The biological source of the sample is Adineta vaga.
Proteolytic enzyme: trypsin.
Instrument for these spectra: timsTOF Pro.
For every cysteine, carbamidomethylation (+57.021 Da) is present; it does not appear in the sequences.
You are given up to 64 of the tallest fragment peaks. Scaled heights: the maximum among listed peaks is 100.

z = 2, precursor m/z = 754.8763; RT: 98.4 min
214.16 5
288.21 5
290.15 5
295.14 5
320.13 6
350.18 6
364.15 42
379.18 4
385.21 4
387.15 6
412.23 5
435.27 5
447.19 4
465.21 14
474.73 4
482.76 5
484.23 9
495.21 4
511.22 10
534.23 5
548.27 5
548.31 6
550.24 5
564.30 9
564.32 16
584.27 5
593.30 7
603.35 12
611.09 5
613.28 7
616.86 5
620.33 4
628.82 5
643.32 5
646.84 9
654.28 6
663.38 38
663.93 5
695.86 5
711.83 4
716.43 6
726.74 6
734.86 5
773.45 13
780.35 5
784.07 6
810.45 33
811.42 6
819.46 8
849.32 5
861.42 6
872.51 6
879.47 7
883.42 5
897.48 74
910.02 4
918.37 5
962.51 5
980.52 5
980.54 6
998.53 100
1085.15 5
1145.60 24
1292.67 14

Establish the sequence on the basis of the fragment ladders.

Precursor: m/z 754.8763; charge: 2+; neutral mass: 1507.738 Da.

y ladder, read from the C-terminal end, beginning with water plus a proton (19.018):
y2 288.21: +269.19 = a gap, perhaps L/I + R
y3 435.27: +147.06 = F
y4 564.32: +129.05 = E
y5 663.38: +99.06 = V
y6 810.45: +147.07 = F
y7 897.48: +87.03 = S
y8 998.53: +101.05 = T
y9 1145.60: +147.07 = F
y10 1292.67: +147.07 = F
Between the last y ion and the whole peptide (MH+): 216.08 = a gap, perhaps D + T, or E + S

Starting from a proton (1.007), the b series reads from the N-terminus:
b? 364.15: +363.14 = a stretch that the mass alone does not identify
b? 511.22: +147.07 = F

Together the steps give (216.08 Da)FFTSFVEF(269.19 Da), with each open stretch written as its mass.

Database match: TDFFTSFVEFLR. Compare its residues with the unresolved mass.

Gap 216.08 -> TD (216.075)
Gap 269.19 -> LR (269.185)
The peptide's calculated mass is 1507.735 Da.

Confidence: 99%
Peak labels:
  288.21 y2+
  295.14 FF internal
  364.15 b3+
  435.27 y3+
  511.22 b4+
  564.30 y9-H2O++
  564.32 y4+
  646.84 y10++
  663.38 y5+
  810.45 y6+
  879.47 y7-H2O+
  897.48 y7+
  980.52 y8-H2O+
  998.53 y8+
  1145.60 y9+
  1292.67 y10+